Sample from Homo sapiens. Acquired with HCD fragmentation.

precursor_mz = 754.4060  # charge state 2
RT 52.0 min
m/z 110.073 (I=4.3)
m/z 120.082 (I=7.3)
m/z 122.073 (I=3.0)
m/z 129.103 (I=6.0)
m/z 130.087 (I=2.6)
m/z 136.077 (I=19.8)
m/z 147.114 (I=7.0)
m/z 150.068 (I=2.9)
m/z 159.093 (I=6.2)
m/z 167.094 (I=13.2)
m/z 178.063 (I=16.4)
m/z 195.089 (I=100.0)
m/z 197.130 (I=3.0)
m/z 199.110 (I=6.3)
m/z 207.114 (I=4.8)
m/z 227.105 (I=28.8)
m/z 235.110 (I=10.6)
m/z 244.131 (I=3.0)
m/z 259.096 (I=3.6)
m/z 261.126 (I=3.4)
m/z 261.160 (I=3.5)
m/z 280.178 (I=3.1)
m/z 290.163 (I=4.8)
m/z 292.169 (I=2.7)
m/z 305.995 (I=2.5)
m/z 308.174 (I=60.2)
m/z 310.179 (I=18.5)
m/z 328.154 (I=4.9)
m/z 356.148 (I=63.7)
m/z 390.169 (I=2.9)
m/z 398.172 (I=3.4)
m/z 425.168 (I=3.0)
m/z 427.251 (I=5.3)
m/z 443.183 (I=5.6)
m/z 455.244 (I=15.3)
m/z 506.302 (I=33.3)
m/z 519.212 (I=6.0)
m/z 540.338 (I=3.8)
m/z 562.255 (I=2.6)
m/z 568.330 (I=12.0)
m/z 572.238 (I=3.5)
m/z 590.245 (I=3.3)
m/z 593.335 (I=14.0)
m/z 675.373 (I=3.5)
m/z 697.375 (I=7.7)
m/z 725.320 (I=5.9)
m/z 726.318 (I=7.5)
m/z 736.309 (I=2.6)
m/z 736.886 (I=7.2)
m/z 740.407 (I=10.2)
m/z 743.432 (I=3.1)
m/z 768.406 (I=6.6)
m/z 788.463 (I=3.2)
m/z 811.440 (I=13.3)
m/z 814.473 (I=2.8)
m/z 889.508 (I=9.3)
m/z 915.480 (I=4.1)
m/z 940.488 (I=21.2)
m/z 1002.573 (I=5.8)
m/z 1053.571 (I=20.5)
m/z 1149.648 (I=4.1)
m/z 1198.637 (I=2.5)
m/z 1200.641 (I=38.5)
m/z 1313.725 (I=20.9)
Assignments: imm. H at 110.07, imm. F at 120.08, y1-H2O at 129.10, y1-NH3 at 130.09, imm. Y at 136.08, y1 at 147.11, a2 at 167.09, b2 at 195.09, int(PV) at 197.13, int(FS-CO) at 207.11, int(FS) at 235.11, int(IF) at 261.16, a3 at 280.18, b3-H2O at 290.16, y2-H2O at 292.17, b3 at 308.17, y2 at 310.18, a4 at 427.25, b4 at 455.24, y4 at 506.30, a5 at 540.34, b5 at 568.33, y5 at 593.34, b6 at 697.38, y6 at 740.41, b7 at 768.41, y7 at 811.44, b8 at 915.48, y8 at 940.49, y9 at 1053.57, b11 at 1198.64, y10 at 1200.64, y11 at 1313.73
Proposed sequence: GHIFLEAFSPVYK, almost certain, 99%
Modifications: none
Elemental formula: C74H106N16O18
Theoretical neutral mass: 1506.7871 Da
Mass error: +6.9 ppm
Intensity explained: 68%
Cleavages seen: 10 of 12
Observed mass: 1506.797 Da
Order taken from the database: G1-H2, P10-V11